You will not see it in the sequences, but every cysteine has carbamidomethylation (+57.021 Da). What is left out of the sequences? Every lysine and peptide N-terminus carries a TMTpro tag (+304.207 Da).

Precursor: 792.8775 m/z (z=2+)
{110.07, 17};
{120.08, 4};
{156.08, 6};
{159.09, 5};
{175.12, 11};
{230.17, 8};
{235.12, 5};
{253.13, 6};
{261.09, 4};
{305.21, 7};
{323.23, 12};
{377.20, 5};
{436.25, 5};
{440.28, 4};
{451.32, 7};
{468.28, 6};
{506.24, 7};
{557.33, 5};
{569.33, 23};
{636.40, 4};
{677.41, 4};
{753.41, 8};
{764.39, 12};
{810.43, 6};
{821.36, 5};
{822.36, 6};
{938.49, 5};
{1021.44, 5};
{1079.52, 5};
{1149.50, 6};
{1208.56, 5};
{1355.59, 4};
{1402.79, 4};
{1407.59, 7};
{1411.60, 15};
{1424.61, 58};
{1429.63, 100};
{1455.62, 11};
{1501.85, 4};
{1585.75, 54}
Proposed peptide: MQAEWEEMAR
Conf.: 0.90
Alternatives: none found
Modifications: only the fixed ones
Molecular formula: C61[13C]7H106N16[15N]2O21S2
Intensity explained: 16%
Bonds covered: 6 of 9
Measured neutral mass: 1583.740 Da
Order not fixed by the main ion series: A3-E4, W5-E6, M8-A9
Annotation: 175.12 -> y1 +R; 377.20 -> y3 +MA; 506.24 -> y4 +E; 821.36 -> y6 +WE; 1021.44 -> y8 +AE; 1149.50 -> y9 +Q; 436.25 -> b1 +M; 764.39 -> b4 +QAE; 1079.52 -> b6 +WE; 1208.56 -> b7 +E; 159.09 -> W immonium; 305.21 -> cleaved tag

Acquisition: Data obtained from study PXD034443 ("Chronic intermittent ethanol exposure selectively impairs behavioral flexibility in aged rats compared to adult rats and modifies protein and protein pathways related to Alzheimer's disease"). The sample was taken from Rattus norvegicus. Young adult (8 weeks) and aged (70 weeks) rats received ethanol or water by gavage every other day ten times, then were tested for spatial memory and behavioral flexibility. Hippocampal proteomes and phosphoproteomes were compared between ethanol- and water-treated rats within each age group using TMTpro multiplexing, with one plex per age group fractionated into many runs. Sample details: material: hippocampus; time: young adult (8 weeks old at start); tmt mix: ethanol gavage and water gavage rats; fraction: 16. Digestion: trypsin. Source instrument: Q Exactive HF.